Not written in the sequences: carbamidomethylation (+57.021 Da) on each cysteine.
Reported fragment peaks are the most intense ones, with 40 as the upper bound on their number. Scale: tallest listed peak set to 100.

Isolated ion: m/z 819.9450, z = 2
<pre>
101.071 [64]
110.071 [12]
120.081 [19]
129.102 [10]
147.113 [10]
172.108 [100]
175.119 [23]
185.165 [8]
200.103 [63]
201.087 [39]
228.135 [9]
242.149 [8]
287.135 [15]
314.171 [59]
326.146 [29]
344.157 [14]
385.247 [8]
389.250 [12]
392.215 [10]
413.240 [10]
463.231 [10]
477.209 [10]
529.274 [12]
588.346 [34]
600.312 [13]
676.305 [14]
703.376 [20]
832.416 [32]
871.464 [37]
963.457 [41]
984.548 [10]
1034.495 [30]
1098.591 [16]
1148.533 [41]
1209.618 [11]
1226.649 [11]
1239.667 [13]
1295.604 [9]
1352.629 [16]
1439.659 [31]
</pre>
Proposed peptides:
1) LAGASPATVAAAAAAGSGPK | low, 60%
Measured neutral mass: 1637.875 Da
Annotated peaks:
y1: 147.113
y11: 871.464
y15: 1239.667
b3: 242.149
y1-H2O: 129.102

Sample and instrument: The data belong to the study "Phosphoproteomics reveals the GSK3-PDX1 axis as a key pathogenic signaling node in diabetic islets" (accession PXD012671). Species in the dataset: Homo sapiens and Mus musculus. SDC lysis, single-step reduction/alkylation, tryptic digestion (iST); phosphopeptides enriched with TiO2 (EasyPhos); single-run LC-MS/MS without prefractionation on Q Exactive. Experimental condition: material: pancreatic islets. Proteins were proteolysed with trypsin. The instrument was Q Exactive, and the fragmentation method was HCD.